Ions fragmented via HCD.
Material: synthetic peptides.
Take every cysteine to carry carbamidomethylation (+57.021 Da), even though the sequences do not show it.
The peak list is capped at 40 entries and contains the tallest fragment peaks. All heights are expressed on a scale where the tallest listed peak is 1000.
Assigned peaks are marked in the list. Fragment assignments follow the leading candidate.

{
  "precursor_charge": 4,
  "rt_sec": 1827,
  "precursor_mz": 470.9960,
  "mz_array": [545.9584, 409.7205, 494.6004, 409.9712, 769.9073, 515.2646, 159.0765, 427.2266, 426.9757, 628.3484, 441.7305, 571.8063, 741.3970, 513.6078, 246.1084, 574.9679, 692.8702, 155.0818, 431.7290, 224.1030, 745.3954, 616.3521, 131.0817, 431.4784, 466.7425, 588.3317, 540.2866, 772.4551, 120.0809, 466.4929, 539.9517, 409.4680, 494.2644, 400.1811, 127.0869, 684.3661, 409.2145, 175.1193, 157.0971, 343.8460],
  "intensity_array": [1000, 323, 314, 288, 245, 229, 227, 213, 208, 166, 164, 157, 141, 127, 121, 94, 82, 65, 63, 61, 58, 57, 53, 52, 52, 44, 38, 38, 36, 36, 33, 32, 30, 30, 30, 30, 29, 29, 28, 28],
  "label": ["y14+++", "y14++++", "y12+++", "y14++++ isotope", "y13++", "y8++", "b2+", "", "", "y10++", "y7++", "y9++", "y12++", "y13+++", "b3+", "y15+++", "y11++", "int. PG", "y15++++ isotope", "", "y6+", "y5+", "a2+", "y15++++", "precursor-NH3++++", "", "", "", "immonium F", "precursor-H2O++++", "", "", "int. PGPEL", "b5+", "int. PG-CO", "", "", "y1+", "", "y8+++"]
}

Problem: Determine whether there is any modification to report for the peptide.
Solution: No modification to report.

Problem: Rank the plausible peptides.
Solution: TGSPGPELLFHEGQQKR
Reliability: 0.99